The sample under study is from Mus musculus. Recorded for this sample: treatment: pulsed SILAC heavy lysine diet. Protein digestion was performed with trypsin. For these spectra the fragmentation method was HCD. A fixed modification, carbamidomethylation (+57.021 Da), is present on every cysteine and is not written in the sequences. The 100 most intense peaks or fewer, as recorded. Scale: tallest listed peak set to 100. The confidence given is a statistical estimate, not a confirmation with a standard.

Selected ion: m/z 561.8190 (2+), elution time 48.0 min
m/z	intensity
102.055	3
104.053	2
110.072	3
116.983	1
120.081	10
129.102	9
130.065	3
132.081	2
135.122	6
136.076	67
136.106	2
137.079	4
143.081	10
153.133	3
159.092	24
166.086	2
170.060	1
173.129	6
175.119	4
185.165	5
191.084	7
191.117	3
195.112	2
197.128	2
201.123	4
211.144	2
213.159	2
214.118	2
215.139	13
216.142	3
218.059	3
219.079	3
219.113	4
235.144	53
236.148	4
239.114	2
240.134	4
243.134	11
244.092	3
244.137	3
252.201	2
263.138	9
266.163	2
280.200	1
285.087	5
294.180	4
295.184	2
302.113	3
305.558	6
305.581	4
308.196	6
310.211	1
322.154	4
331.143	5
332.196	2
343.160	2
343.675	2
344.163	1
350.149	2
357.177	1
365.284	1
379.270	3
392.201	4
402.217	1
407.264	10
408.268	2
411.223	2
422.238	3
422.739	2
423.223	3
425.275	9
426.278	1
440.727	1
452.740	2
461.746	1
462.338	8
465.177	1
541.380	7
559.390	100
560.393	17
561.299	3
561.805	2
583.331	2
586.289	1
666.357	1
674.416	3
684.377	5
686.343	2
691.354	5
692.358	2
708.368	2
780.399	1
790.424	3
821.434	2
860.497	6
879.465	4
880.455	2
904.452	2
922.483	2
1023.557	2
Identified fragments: 135.122 (y(1)-18), 136.076 (immonium Y), 136.106 (y(1)-17), 137.079 (immonium Y 13C), 153.133 (y(1)), 159.092 (immonium W), 185.165 (int(LV-28)), 195.112 (int(PP)), 211.144 (int(PL)), 213.159 (int(LV)), 235.144 (a(2)), 236.148 (a(2) 13C), 252.201 (y(2)), 263.138 (b(2)), 280.200 (y(5)^2+), 302.113 (int(WD)), 308.196 (int(PPL)), 310.211 (int(PLV)), 322.154 (int(YW-28)), 350.149 (int(YW)), 365.284 (y(3)), 407.264 (int(PPLV)), 408.268 (int(PPLV) 13C), 422.238 (y(7)-17^2+), 422.739 (y(7)-17^2+ 13C), 423.223 (int(DPPL)), 462.338 (y(4)), 465.177 (int(YWD)), 559.390 (y(5)), 560.393 (y(5) 13C), 674.416 (y(6)), 860.497 (y(7)), 1023.557 (y(8))
Ranked matches:
* VYWDPPLVK[Label:13C(6)] [99%]
PTMs: a heavy SILAC label on K9; Calculated mass: 1121.6217 Da; Mass error: +1.6 ppm; Intensity explained: 61%; Bonds covered: 8 of 8; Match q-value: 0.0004; Source protein: Sushi repeat-containing protein SRPX2 (Srpx2, Q8R054); Taxon: Mus musculus; Observed mass: 1121.623 Da; Residues the ladder does not order: none